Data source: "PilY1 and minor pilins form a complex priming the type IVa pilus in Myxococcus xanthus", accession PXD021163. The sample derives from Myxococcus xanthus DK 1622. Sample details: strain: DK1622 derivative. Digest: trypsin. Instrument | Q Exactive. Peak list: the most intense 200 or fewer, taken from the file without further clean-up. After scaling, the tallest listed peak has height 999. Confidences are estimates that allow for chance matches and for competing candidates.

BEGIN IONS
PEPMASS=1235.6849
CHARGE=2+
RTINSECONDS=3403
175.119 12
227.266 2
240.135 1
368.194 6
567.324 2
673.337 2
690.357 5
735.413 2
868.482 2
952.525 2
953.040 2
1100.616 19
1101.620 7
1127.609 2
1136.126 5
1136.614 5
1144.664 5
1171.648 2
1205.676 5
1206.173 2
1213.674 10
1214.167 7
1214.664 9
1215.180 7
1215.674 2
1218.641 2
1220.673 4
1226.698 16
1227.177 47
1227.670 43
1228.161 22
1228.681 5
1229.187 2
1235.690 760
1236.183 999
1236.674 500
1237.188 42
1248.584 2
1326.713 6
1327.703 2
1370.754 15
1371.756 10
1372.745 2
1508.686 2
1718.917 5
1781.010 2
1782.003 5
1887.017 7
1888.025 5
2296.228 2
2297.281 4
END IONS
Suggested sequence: KAPAAQPAPGVRPEPTVLPLSSMR - fairly high, 90%
Elemental formula: C109H184N32O31S; Calculated monoisotopic mass: 2469.3526 Da; Error: +1.1 ppm; Share of listed intensity explained: 95%; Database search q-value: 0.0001; Source protein: Acetyltransferase component of pyruvate dehydrogenase complex (pdhC, Q1D8Y6); Organism: Myxococcus xanthus; Residues whose order the peaks leave open: P3-Q6, P7-A8, P9-R12, P13-E14, P15-L18, P19-M23
Ions assigned:
* 175.119 = y1 +R
* 690.357 = y6
* 1100.616 = y10
* 1326.713 = y12 +PE
* 868.482 = y16^2+
* 952.525 = y18^2+ +PA
* 1136.126 = y22^2+
* 1171.648 = y23^2+ +A
* 567.324 = b6
* 735.413 = b8 +PA
* 1144.664 = b12
* 1370.754 = b14 +PE
* 1781.010 = b18
* 2296.228 = b23
* 673.337 = y6-NH3
* 1718.917 = y16-NH3
* 1887.017 = y18-NH3
* 1127.609 = y22-NH3^2+
* 1226.698 = p-H2O^2+
* 1227.177 = p-NH3^2+
* 1235.690 = p^2+
* 240.135 = int(APA)
* 368.194 = int(PAAQ)
* 1101.620 = y10 iso1
* 1227.670 = p-NH3^2+ iso1
* 1236.183 = p^2+ iso1
* 1236.674 = p^2+ iso2
* 1371.756 = b14 iso1
* 1888.025 = y18-NH3 iso1